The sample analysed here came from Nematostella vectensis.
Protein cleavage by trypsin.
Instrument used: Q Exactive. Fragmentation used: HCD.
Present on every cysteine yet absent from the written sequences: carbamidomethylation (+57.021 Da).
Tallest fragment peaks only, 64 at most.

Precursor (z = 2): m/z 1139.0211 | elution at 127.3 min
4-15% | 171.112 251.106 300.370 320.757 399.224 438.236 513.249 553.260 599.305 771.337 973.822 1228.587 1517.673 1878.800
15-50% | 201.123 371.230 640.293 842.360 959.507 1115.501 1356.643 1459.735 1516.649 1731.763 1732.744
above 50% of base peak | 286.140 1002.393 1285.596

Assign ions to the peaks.
438.236 -> y(3); 553.260 -> y(4); 640.293 -> y(5); 771.337 -> y(6); 842.360 -> y(7); 1002.393 -> y(8); 1115.501 -> y(9); 1228.587 -> y(10); 1285.596 -> y(11); 1356.643 -> y(12); 1516.649 -> y(13); 1731.763 -> y(15); 1878.800 -> y(16); 171.112 -> b(2); 286.140 -> b(3); 399.224 -> b(4); 371.230 -> a(4)

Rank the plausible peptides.
AVDIFNTCAGLICAMSDYQK
Certainty: 0.99